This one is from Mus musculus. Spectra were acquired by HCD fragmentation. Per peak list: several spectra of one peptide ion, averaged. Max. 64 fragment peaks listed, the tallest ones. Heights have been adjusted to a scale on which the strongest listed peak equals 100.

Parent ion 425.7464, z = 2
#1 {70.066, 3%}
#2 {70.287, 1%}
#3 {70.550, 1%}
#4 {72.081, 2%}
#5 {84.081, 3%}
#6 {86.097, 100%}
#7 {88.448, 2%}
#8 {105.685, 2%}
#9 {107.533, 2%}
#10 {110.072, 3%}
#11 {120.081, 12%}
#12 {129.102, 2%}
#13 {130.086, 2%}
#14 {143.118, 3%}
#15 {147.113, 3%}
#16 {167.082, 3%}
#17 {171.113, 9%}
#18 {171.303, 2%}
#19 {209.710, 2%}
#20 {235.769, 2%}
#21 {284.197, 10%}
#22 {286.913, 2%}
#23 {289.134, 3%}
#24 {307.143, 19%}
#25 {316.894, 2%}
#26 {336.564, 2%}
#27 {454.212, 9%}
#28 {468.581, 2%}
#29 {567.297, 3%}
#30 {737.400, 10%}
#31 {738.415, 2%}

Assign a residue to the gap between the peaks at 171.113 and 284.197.
The residue mass of leucine or isoleucine (L/I) is 113.084, which matches the gap of 113.084.

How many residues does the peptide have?
A total of 7 residues.

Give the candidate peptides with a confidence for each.
IGLLFC(cam)K (99%)

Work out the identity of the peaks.
immonium K-NH3 84.08 | immonium L/I 86.10 | immonium F 120.08 | y1-H2O 129.10 | y1-NH3 130.09 | a2 143.12 | y1 147.11 | b2 171.11 | b3 284.20 | y2-H2O 289.13 | y2 307.14 | y3 454.21 | y4 567.30 | y6 737.40 | y6 13C 738.42

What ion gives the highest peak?
It is immonium L/I at m/z 86.097: the immonium ion of leucine or isoleucine.